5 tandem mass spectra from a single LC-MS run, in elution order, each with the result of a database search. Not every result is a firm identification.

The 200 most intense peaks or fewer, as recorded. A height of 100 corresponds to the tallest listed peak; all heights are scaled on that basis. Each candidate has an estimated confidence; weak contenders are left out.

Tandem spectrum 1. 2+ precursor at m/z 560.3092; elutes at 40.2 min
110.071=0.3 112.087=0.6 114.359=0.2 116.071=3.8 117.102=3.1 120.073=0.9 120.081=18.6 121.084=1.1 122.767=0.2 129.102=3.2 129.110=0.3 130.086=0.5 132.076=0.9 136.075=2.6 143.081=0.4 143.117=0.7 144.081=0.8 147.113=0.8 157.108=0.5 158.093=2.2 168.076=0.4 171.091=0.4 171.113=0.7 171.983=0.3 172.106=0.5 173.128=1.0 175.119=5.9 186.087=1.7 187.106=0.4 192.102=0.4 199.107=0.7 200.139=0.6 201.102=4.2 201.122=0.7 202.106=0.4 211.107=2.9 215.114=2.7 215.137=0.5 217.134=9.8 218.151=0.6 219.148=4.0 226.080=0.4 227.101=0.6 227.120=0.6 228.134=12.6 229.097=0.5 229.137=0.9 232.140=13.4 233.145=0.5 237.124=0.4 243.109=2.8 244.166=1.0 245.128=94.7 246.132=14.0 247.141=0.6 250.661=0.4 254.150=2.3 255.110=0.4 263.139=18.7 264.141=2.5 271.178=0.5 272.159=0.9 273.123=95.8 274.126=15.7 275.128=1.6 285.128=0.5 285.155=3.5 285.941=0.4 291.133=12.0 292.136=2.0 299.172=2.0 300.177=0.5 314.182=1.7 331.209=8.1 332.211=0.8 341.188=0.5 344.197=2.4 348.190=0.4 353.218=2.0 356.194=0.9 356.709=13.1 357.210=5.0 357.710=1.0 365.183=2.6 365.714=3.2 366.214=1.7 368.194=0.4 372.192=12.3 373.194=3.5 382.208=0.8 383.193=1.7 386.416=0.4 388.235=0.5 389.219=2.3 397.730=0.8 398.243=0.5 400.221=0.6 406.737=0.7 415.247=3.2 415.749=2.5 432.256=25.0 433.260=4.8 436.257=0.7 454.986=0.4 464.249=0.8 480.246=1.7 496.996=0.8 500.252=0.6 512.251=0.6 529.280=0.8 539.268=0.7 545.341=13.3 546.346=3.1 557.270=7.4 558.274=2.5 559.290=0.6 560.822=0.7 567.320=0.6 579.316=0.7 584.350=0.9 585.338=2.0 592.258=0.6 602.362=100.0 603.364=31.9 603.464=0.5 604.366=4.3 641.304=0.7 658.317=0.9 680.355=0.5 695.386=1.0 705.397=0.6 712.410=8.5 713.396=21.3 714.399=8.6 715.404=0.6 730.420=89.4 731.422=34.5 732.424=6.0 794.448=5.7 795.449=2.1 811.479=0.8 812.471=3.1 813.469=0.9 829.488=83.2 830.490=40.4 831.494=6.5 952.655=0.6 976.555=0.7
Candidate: (ac)-TFVQGLTVGR, probability 99%
Error: -4.1 ppm | From protein: Glypican-6 (GPC6, Q9Y625) | Location: 220-229 | Measured neutral mass: 1118.604 Da
Matched peaks:
R-NH3 immonium: 112.09
a_1: 116.07
F immonium: 120.08
F immonium 13C: 121.08
internal GL-CO: 143.12
y_1-H2O: 157.11
y_1-NH3: 158.09
internal GL: 171.11
internal TV-CO: 173.13
y_1: 175.12
internal QG: 186.09
internal VQ-CO: 200.14
internal TV: 201.12
y_2-NH3: 215.11
internal LT: 215.14
internal VQ: 228.13
internal VQ 13C: 229.14
y_2: 232.14
y_2 13C: 233.15
internal GLT-H2O: 254.15
a_2: 263.14
a_2 13C: 264.14
internal GLT: 272.16
b_2-H2O: 273.12
b_2-H2O 13C: 274.13
b_2-H2O 13C2: 275.13
internal VQG: 285.16
b_2: 291.13
b_2 13C: 292.14
internal QGL: 299.17
internal QGL 13C: 300.18
y_3-NH3: 314.18
y_3: 331.21
y_3 13C: 332.21
y_7-H2O++: 356.71
y_7-H2O++ 13C: 357.21
y_7-H2O++ 13C2: 357.71
y_7++: 365.71
y_7++ 13C: 366.21
b_3-H2O: 372.19
b_3-H2O 13C: 373.19
internal QGLT: 400.22
y_8-NH3++: 406.74
y_8++: 415.25
y_8++ 13C: 415.75
y_4: 432.26
y_4 13C: 433.26
b_4-H2O: 500.25
y_5: 545.34
y_5 13C: 546.35
b_5-H2O: 557.27
b_5-H2O 13C: 558.27
y_6-H2O: 584.35
y_6-NH3: 585.34
y_6: 602.36
y_6 13C: 603.36
y_6 13C2: 604.37
y_7-H2O: 712.41
y_7-NH3: 713.40
y_7-NH3 13C: 714.40
y_7-NH3 13C2: 715.40
y_7: 730.42
y_7 13C: 731.42
y_7 13C2: 732.42
y_8-H2O: 811.48
y_8: 829.49
y_8 13C: 830.49
y_8 13C2: 831.49
y_9: 976.56

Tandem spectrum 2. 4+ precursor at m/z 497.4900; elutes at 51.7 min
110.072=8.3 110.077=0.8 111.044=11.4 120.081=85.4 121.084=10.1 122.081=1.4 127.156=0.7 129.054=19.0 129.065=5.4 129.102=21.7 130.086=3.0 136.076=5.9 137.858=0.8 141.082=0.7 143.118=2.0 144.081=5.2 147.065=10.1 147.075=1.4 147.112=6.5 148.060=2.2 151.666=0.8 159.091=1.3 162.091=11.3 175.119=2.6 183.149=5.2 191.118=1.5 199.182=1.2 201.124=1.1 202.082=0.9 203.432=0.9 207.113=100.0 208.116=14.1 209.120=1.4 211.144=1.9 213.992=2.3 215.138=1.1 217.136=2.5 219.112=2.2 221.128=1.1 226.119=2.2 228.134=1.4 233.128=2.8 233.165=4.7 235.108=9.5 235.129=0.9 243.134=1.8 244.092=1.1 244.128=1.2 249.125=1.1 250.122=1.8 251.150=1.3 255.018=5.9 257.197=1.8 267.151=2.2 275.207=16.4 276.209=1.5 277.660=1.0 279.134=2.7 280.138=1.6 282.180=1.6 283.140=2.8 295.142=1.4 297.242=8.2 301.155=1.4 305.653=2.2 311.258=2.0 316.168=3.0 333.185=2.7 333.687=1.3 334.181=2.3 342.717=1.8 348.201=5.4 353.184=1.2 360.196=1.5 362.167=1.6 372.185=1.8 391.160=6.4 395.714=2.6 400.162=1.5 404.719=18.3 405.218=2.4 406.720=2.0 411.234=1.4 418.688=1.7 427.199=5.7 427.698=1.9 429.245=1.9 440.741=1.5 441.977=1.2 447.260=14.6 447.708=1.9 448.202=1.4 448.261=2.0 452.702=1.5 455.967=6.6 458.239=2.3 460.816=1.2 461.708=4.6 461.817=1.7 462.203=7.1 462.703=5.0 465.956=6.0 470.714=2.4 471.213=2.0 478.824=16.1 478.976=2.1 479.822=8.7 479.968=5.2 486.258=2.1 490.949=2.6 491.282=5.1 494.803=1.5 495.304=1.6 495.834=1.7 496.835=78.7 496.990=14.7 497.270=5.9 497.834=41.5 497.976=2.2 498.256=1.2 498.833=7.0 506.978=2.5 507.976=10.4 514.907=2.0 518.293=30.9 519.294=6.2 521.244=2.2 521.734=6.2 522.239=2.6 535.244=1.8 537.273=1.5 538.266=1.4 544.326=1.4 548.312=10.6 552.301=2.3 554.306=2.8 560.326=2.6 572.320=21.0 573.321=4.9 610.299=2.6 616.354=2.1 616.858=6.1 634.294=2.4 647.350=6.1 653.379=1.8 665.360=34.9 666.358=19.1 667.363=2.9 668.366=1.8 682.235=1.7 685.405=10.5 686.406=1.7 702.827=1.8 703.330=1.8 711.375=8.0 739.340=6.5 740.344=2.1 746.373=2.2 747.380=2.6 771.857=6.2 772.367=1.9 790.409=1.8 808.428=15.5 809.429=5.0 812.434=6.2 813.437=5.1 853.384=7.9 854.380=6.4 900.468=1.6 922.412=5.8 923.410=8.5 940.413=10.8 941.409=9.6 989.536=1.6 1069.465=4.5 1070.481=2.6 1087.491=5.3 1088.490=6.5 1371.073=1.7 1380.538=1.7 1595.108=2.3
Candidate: SFPLHFDENSFFAGDKK selected as M+1, probability 90%
From protein: ERO1-like protein alpha (ERO1A, Q96HE7) | Location: 353-369 | Measured neutral mass: 1985.931 Da (M+1 peak)
Matched peaks:
H immonium: 110.07
F immonium: 120.08
F immonium 13C: 121.08
internal AG: 129.07
y_1-H2O: 129.10
y_1-NH3: 130.09
y_1: 147.11
internal PL-CO: 183.15
internal FA-CO: 191.12
internal NS: 202.08
a_2: 207.11
a_2 13C: 208.12
a_2 13C2: 209.12
internal PL: 211.14
internal FA: 219.11
b_2: 235.11
internal EN: 244.09
internal DK: 244.13
internal LH: 251.15
y_2-H2O: 257.20
internal FF-CO: 267.15
y_2: 275.21
y_2 13C: 276.21
internal FF: 295.14
y_6++: 333.19
y_6++ 13C: 333.69
internal PLH: 348.20
internal AGDK: 372.19
internal FAGD: 391.16
internal HFD: 400.16
y_7++: 406.72
y_4-H2O: 429.25
y_4: 447.26
y_4 13C: 448.26
y_5: 518.29
y_5 13C: 519.29
b_9-H2O++: 535.24
internal PLHFD: 610.30
y_6-H2O: 647.35
y_6: 665.36
y_6 13C: 666.36
y_6 13C2: 667.36
y_6 13C3: 668.37
y_12++: 702.83
y_12++ 13C: 703.33
internal PLHFDE: 739.34
internal PLHFDE 13C: 740.34
y_7: 812.43
y_7 13C: 813.44
b_9-H2O: 1069.47
b_9: 1087.49
b_9 13C: 1088.49

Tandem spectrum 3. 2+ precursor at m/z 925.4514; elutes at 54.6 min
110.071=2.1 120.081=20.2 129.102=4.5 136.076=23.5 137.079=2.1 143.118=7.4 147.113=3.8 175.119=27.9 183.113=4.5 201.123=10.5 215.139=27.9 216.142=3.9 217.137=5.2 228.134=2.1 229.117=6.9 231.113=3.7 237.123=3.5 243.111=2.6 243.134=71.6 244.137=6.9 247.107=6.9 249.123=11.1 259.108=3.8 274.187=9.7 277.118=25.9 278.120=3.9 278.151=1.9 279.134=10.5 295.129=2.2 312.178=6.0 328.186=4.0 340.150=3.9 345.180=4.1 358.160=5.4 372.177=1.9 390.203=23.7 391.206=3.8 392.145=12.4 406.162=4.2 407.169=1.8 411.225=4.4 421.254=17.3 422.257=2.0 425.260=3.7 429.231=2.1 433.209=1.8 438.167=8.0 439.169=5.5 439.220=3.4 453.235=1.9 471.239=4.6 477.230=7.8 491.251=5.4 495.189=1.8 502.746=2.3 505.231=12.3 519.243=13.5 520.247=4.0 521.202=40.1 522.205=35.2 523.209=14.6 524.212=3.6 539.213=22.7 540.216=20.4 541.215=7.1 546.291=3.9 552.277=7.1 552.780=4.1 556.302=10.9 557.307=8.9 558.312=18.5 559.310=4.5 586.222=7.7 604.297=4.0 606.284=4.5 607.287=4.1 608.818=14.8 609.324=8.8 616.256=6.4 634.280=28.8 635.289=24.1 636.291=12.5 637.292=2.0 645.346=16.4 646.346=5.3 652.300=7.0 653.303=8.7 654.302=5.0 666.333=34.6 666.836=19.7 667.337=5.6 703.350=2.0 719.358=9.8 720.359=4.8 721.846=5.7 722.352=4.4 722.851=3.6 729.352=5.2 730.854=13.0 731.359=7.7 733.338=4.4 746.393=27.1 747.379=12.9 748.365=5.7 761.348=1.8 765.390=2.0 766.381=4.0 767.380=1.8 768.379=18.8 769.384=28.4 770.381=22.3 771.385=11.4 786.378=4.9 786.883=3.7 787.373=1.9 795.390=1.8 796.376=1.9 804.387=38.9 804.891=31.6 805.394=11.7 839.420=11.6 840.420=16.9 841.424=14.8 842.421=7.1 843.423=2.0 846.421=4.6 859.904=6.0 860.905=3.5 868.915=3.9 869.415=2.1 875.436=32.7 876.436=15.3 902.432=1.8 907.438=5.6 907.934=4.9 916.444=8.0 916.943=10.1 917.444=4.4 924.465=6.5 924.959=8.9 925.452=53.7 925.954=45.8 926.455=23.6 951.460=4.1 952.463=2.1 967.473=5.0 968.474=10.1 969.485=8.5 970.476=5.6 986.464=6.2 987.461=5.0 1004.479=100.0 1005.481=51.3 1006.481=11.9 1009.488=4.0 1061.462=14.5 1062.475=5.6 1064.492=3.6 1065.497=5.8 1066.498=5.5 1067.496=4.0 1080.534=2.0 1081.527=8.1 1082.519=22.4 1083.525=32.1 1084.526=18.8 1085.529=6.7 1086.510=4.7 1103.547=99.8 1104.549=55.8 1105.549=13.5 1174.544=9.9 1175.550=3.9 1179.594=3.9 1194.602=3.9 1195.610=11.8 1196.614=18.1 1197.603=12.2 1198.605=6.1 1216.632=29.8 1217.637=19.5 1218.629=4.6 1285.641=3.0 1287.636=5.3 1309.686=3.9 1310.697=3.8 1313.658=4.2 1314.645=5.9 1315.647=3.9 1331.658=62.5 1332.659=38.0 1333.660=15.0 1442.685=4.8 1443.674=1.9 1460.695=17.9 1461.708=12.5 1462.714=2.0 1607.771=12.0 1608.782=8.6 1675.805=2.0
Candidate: LEFEN(deam)LVEETSHFVR, probability 99%
Error: -0.6 ppm | From protein: Glypican-6 (GPC6, Q9Y625) | Location: 81-95 | Measured neutral mass: 1848.888 Da
Matched peaks:
H immonium: 110.07
F immonium: 120.08
y_1: 175.12
internal N(deam)L-CO: 201.12
a_2: 215.14
a_2 13C: 216.14
internal N(deam)L: 229.12
b_2: 243.13
b_2 13C: 244.14
internal EF-CO: 249.12
internal EF-H2O: 259.11
y_2: 274.19
internal EF: 277.12
internal EF 13C: 278.12
internal N(deam)LV: 328.19
internal EN(deam)L-H2O: 340.15
internal EN(deam)L: 358.16
b_3: 390.20
b_3 13C: 391.21
internal FEN(deam): 392.15
internal EFE: 406.16
y_3: 421.25
y_3 13C: 422.26
a_4: 491.25
y_8++: 502.75
internal FEN(deam)L: 505.23
b_4: 519.24
b_4 13C: 520.25
y_9++: 552.28
y_9++ 13C: 552.78
y_4: 558.31
y_4 13C: 559.31
y_10++: 608.82
y_10++ 13C: 609.32
b_5-H2O: 616.26
y_5: 645.35
y_5 13C: 646.35
y_11++: 666.33
y_11++ 13C: 666.84
y_11++ 13C2: 667.34
y_12-H2O++: 721.85
y_12-H2O++ 13C: 722.35
y_12-H2O++ 13C2: 722.85
b_6-H2O: 729.35
y_12++: 730.85
y_12++ 13C: 731.36
y_6: 746.39
y_13-H2O++: 795.39
y_13++: 804.39
y_13++ 13C: 804.89
y_13++ 13C2: 805.39
b_7: 846.42
y_14-H2O++: 859.90
y_14++: 868.92
y_14++ 13C: 869.42
y_7: 875.44
y_7 13C: 876.44
precursor-H2O++: 916.44
precursor-NH3++: 916.94
precursor-NH3++ 13C: 917.44
precursor++: 925.45
precursor++ 13C: 925.95
precursor++ 13C2: 926.46
y_8-H2O: 986.46
y_8-H2O 13C: 987.46
y_8: 1004.48
y_8 13C: 1005.48
y_8 13C2: 1006.48
y_9: 1103.55
y_9 13C: 1104.55
y_9 13C2: 1105.55
y_10: 1216.63
y_10 13C: 1217.64
y_11-H2O: 1313.66
y_11: 1331.66
y_11 13C: 1332.66
y_11 13C2: 1333.66
y_12-H2O: 1442.69
y_12: 1460.70
y_12 13C: 1461.71
y_12 13C2: 1462.71
y_13: 1607.77
y_13 13C: 1608.78

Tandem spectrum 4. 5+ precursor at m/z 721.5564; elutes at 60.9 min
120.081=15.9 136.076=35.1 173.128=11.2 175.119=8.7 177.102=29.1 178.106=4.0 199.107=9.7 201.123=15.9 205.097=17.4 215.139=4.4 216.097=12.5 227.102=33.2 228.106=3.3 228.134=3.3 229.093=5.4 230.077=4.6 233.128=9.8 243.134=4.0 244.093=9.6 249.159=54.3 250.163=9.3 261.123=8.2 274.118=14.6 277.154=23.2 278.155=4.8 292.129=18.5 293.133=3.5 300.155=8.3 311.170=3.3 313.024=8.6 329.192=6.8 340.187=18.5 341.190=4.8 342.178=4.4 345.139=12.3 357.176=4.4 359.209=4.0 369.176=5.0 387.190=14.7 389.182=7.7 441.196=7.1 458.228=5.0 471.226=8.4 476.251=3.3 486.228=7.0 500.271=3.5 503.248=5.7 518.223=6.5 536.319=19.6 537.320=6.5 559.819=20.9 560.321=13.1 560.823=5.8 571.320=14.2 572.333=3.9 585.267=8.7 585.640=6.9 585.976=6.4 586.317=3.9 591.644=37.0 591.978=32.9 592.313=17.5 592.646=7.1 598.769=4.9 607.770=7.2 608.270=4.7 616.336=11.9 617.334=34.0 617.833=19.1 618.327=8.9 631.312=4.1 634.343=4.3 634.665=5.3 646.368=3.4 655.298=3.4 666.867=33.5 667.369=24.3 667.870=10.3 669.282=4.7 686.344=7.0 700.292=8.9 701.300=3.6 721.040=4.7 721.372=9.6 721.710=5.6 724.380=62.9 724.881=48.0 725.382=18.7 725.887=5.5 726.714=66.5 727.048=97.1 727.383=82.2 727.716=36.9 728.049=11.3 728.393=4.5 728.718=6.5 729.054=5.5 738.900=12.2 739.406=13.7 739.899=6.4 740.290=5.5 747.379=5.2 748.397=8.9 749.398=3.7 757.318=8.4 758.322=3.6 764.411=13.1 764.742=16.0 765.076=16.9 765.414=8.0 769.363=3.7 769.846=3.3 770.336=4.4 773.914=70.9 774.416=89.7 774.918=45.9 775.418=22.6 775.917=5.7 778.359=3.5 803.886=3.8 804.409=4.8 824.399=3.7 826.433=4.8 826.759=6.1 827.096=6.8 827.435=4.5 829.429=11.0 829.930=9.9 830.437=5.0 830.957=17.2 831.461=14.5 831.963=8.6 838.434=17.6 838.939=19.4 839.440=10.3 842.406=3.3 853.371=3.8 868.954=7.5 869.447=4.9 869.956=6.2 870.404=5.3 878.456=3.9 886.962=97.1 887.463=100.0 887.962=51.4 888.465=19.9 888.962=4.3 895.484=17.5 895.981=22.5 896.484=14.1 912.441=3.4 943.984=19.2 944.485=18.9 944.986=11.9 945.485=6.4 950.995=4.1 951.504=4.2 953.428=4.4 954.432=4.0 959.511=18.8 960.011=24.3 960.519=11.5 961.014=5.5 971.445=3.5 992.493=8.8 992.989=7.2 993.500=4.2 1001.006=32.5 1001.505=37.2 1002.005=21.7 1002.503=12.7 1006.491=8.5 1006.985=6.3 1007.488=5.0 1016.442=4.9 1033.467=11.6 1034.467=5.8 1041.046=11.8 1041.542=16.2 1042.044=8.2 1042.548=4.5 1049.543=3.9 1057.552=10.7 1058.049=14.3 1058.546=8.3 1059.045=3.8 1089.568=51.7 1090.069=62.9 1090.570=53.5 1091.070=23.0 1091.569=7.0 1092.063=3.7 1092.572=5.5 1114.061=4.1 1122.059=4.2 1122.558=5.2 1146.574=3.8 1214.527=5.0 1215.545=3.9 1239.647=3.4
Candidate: YLPEIMNDGLTNQ(deam)INNPEVDVDITRPDTFIR, probability 55%; or YLPEIMNDGLTN(deam)QINNPEVDVDITRPDTFIR, probability 30%; or YLPEIMN(deam)DGLTNQINNPEVDVDITRPDTFIR, probability 5%; or YLPEIMNDGLTNQINNPEVDVDITRPDTFIR selected as M+1, probability 5%
From protein: Glypican-6 (GPC6, Q9Y625) | Location: 431-461 | Measured neutral mass: 3602.746 Da
Matched peaks (first sequence):
F immonium: 120.08
Y immonium: 136.08
y_1: 175.12
internal PE-CO: 199.11
internal LT: 215.14
internal TN: 216.10
internal PE: 227.10
internal PE 13C: 228.11
internal IN: 228.13
internal NN: 229.09
internal ND: 230.08
internal EI: 243.13
internal NQ(deam): 244.09
a_2: 249.16
a_2 13C: 250.16
b_2: 277.15
b_2 13C: 278.16
internal LPE: 340.19
internal LPE 13C: 341.19
internal INN: 342.18
internal TNQ(deam): 345.14
internal NQ(deam)I: 357.18
internal DGLT: 387.19
internal PEVD: 441.20
internal PEIM: 471.23
b_4: 503.25
y_4: 536.32
y_4 13C: 537.32
y_9++: 559.82
y_9++ 13C: 560.32
y_9++ 13C2: 560.82
internal PEIMN: 585.27
y_15+++: 591.64
y_15+++ 13C: 591.98
y_15+++ 13C2: 592.31
y_15+++ 13C3: 592.65
b_5: 616.34
y_10++: 617.33
y_10++ 13C: 617.83
internal PEVDVD: 655.30
y_11++: 666.87
y_11++ 13C: 667.37
y_11++ 13C2: 667.87
internal PEIMND: 700.29
internal PEIMND 13C: 701.30
y_12++: 724.38
y_12++ 13C: 724.88
y_12++ 13C2: 725.38
y_12++ 13C3: 725.89
b_6: 747.38
y_6: 748.40
y_6 13C: 749.40
y_13++: 773.91
y_13++ 13C: 774.42
y_13++ 13C2: 774.92
y_13++ 13C3: 775.42
y_14-H2O++: 829.43
y_14-H2O++ 13C: 829.93
y_14-H2O++ 13C2: 830.44
y_14++: 838.43
y_14++ 13C: 838.94
y_14++ 13C2: 839.44
y_15-NH3++: 878.46
y_15++: 886.96
y_15++ 13C: 887.46
y_15++ 13C2: 887.96
y_15++ 13C3: 888.47
y_16++: 943.98
y_16++ 13C: 944.49
y_16++ 13C2: 944.99
y_16++ 13C3: 945.49
y_17-NH3++: 992.49
y_17-NH3++ 13C: 992.99
y_17++: 1001.01
y_17++ 13C: 1001.51
y_17++ 13C2: 1002.01
y_17++ 13C3: 1002.50
b_9-NH3: 1016.44
b_9: 1033.47
b_9 13C: 1034.47
y_18++: 1057.55
y_18++ 13C: 1058.05
y_18++ 13C2: 1058.55
y_18++ 13C3: 1059.05
y_19++: 1122.06
y_19++ 13C: 1122.56

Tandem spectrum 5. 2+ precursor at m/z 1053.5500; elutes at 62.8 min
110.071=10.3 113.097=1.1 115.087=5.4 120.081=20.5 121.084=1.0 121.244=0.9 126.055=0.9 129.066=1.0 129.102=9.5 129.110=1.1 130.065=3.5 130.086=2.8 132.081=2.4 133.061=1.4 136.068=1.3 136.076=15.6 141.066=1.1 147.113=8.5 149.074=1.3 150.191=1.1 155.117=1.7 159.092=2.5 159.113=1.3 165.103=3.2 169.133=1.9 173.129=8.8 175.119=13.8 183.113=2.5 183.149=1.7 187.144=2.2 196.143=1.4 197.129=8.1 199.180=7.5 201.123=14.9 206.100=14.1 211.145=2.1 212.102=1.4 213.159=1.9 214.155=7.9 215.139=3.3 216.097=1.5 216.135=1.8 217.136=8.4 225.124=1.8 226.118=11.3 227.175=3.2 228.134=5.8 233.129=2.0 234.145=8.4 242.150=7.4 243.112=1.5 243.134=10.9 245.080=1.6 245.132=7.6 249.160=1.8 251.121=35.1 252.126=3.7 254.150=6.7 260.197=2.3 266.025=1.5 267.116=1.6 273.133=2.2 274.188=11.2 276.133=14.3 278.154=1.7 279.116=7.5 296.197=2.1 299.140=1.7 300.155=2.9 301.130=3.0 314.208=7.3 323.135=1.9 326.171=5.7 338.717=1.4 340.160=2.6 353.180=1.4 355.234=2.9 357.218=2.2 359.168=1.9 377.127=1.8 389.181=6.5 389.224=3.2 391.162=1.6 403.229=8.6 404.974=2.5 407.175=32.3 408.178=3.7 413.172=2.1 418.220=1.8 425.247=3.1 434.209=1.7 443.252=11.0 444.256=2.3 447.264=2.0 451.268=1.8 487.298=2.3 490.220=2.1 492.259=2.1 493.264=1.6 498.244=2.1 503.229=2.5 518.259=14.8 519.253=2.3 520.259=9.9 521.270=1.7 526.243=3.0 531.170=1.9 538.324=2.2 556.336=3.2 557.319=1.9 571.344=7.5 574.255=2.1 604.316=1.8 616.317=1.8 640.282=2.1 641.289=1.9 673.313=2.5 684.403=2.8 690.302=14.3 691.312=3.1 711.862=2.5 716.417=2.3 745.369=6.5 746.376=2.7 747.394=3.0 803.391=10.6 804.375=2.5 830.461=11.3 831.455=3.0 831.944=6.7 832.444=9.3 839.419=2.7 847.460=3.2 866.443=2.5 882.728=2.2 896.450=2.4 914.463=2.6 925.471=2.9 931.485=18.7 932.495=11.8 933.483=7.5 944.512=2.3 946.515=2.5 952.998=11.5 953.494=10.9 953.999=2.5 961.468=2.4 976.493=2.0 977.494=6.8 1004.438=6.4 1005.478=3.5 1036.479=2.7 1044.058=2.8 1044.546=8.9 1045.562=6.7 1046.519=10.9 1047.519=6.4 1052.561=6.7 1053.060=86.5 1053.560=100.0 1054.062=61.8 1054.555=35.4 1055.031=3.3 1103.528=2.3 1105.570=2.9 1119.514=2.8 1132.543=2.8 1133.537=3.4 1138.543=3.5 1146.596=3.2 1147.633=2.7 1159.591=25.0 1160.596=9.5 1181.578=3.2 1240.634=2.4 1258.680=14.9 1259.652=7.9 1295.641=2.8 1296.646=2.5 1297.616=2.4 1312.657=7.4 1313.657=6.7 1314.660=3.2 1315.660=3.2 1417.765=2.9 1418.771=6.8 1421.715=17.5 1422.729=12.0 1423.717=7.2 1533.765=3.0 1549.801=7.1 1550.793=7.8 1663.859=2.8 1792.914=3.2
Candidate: TVLELQYVLDKLGDDEVR selected as M+1, probability 90%
From protein: Caprin-1 (CAPRIN1, Q14444) | Location: 148-165 | Measured neutral mass: 2105.085 Da (M+1 peak)
Matched peaks:
Y immonium: 136.08
a_2: 173.13
y_1: 175.12
b_2-H2O: 183.11
b_2: 201.12
y_2: 274.19
b_3-H2O: 296.20
b_3: 314.21
y_3: 403.23
b_4-H2O: 425.25
b_4: 443.25
b_4 13C: 444.26
y_4: 518.26
b_5-H2O: 538.32
b_5: 556.34
b_6: 684.40
y_6: 690.30
y_7: 803.39
y_14++: 831.94
y_14++ 13C: 832.44
b_7: 847.46
y_15++: 896.45
y_8-NH3: 914.46
y_8: 931.49
y_8 13C: 932.50
b_8: 946.52
y_16++: 953.00
y_16++ 13C: 953.49
y_16++ 13C2: 954.00
precursor-H2O++: 1044.06
precursor-NH3++: 1044.55
y_9: 1046.52
y_9 13C: 1047.52
precursor++: 1053.06
precursor++ 13C: 1053.56
precursor++ 13C2: 1054.06
precursor++ 13C3: 1054.56
y_10: 1159.59
y_10 13C: 1160.60
y_11-H2O: 1240.63
y_11: 1258.68
y_12: 1421.72
y_12 13C: 1422.73
y_13: 1549.80
y_13 13C: 1550.79

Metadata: The origin of the sample is Homo sapiens. Proteolysis was carried out with trypsin. Spectra were acquired by HCD fragmentation.